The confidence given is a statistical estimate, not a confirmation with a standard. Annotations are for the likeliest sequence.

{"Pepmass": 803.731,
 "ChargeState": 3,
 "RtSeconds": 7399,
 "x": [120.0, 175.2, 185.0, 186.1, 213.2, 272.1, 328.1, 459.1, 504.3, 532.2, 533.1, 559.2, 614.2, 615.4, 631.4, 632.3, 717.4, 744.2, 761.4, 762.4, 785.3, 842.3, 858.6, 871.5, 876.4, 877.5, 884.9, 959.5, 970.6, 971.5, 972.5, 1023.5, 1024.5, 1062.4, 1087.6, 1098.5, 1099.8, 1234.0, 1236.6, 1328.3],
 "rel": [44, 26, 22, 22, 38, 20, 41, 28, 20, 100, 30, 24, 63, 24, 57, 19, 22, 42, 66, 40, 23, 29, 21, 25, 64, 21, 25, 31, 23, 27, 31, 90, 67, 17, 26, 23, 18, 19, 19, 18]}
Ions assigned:
mz,ion
1023.5,y8
1024.5,y8 isotope
761.4,y6
876.4,y7
614.2,y5
120.0,F immonium
762.4,y6 isotope
842.3,b8-H2O
971.5,b9-H2O
175.2,y1
615.4,y5 isotope
559.2,b5
877.5,y7 isotope
272.1,y2-NH3
1236.6,y10
Candidates:
1) EMALNTLSEIANVFDFPDLNR (prob. 90%)
PTMs: none; Theoretical neutral mass: 2408.1682 Da; Bond coverage: 7 of 20; From protein: Serine/threonine-protein kinase ATR (ATR, Q13535); Measured neutral mass: 2408.171 Da; Stretches of unproven order: E1-N5, T6-A11, N12-V13, P17-N20

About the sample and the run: The analysed material came from Homo sapiens. Enzymatic digestion was performed using trypsin. Note that the data were acquired on Orbitrap Eclipse with HCD fragmentation. Low-resolution MS/MS; allow 0.5 m/z on fragment masses.